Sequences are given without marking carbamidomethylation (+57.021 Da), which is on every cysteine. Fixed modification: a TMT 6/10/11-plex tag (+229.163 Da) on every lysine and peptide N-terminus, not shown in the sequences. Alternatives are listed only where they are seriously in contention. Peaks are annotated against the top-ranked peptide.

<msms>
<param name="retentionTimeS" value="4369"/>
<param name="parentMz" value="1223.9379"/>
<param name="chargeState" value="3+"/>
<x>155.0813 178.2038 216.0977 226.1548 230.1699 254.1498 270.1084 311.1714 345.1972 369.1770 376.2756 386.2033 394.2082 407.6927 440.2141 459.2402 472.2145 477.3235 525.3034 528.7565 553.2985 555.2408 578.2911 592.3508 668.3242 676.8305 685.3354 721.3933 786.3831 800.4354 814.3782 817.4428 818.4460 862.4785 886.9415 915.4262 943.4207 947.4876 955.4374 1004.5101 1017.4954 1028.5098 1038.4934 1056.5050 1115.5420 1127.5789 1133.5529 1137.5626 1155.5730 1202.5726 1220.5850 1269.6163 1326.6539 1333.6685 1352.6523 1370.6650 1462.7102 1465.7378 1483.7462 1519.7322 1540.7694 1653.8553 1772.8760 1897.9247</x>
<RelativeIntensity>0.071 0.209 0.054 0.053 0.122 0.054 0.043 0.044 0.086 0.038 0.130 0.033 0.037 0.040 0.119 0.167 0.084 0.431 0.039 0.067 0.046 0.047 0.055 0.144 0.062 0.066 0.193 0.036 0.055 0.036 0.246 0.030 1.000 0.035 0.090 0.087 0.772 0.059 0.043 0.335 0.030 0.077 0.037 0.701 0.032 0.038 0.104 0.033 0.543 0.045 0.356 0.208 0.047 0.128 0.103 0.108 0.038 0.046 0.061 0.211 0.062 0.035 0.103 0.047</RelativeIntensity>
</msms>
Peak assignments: y5 at 818.45; b6 at 943.42; b7 at 1056.51; b8 at 1155.57; y2 at 477.32; y9 at 1220.59; y7 at 1004.51; b5 at 814.38; y12 at 1519.73; b9 at 1269.62; b4 at 685.34; b2 at 459.24; y3 at 592.35; y1 at 376.28; y10 at 1333.67; tag ion at 230.17; PGVGE internal at 440.21; b10 at 1370.67; y8 at 1133.55; y15 at 1772.88; b10-H2O at 1352.65; y15++ at 886.94; a6 at 915.43; b1 at 345.20; a7 at 1028.51; PG internal at 155.08; b12 at 1540.77; b11 at 1483.75; y6 at 947.49; a5 at 786.38; PGV internal at 254.15; NT internal at 216.10; b15 at 1897.92; b11-H2O at 1465.74; PGVGEI internal at 553.30; y9-H2O at 1202.57; PGVG internal at 311.17; DPG internal at 270.11; a8 at 1127.58; DPGV internal at 369.18; y11 at 1462.71; b7-H2O at 1038.49; y4 at 721.39; y5-H2O at 800.44; b13 at 1653.86; b8-H2O at 1137.56; NTLG internal at 386.20; y8-H2O at 1115.54
Assignment: DNPEEELVNTLGLEDPGVGEISEGEPEDTK - very strong
PTMs: only the fixed ones; Precursor mass error: +2.3 ppm; Matched intensity: 89%; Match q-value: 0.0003; Observed mass: 3668.792 Da; Order taken from the database: P3-E4, E14-D15, P16-V18

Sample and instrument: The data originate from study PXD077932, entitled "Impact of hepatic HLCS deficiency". The sample was taken from Mus musculus. The sample was digested using trypsin. The mass spectrometer used was Orbitrap Fusion Lumos, with HCD as the fragmentation method.